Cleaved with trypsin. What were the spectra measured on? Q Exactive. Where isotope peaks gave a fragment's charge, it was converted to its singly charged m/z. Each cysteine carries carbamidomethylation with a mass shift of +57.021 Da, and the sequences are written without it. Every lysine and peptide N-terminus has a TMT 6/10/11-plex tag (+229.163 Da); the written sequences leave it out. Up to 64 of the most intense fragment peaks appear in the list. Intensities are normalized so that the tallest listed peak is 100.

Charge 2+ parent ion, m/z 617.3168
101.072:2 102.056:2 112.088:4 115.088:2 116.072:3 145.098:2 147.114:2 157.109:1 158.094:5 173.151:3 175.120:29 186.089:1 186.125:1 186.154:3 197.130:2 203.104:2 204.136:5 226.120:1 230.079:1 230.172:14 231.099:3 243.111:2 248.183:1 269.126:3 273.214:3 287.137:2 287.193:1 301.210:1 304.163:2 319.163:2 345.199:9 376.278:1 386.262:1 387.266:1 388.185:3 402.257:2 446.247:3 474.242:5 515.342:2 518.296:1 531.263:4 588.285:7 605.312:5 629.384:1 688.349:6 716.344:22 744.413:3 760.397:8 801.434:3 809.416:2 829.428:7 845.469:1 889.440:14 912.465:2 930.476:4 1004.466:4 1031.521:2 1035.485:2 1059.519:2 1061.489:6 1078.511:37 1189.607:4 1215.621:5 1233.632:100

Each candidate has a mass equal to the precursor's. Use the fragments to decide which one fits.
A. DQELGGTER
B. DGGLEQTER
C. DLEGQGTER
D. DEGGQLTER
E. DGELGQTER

DEGGQLTER (D).

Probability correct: 0.99
Ion assignments: 1233.632 is precursor, 175.120 is y1, 716.344 is b5, 230.172 is cleaved tag, 889.440 is y8, 345.199 is b1, 760.397 is y7, 588.285 is b4, 829.428 is b6, 688.349 is a5, 474.242 is b2, 158.094 is y1-NH3, 930.476 is b7, 531.263 is b3, 112.088 is immonium R-NH3, 446.247 is a2, 388.185 is y3-NH3, 801.434 is a6, 287.137 is y2-NH3, 912.465 is b7-H2O, 102.056 is immonium E, 1059.519 is b8, 1031.521 is a8, 101.072 is immonium Q, 304.163 is y2, 243.111 is int(GGQ), 518.296 is y4, 157.109 is y1-H2O